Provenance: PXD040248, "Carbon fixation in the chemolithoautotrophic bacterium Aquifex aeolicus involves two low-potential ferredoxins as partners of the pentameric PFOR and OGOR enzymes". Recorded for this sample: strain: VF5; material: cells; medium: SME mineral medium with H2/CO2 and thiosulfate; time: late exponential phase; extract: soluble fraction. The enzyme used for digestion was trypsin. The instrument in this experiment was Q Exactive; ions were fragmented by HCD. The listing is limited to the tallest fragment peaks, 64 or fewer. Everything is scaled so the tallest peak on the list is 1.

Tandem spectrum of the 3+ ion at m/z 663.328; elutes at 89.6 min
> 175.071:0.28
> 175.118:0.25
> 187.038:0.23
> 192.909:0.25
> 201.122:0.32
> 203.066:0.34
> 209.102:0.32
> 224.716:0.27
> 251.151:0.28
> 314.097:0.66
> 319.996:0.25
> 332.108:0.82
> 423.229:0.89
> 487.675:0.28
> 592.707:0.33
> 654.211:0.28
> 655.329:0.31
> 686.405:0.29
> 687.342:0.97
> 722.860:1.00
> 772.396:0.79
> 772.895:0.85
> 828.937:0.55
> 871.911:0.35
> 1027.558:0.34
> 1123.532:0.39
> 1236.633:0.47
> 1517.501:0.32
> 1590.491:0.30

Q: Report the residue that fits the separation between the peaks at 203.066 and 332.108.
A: A difference of 129.042 is observed; it matches glutamate (E), residue mass 129.043.

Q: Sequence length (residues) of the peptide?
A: It contains 17 residues.

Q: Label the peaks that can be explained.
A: 423.229 is y7++ | 1123.532 is y9+ | 1236.633 is y10+ | 687.342 is y11++ | 722.860 is y12++ | 772.396 is y13++ | 828.937 is y14++ | 203.066 is b2+ | 332.108 is b3+ | 871.911 is b15++ | 314.097 is b3-H2O+ | 175.071 is a2+ | 209.102 is internal-AH | 251.151 is internal-HL | 772.895 is y13++ isotope

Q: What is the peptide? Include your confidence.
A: DSELVAHLYDERNEAVK - high, 99%

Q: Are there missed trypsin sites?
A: The peptide has 1, after R12.

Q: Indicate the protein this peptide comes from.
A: Phosphoenolpyruvate synthase (ppsA, O67899), residues 773 to 789.

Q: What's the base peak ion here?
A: Peak at m/z 722.860, assigned y12++: the last 12 residues (AHLYDERNEAVK), charge 2+.

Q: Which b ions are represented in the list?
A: b2, b3 and b15.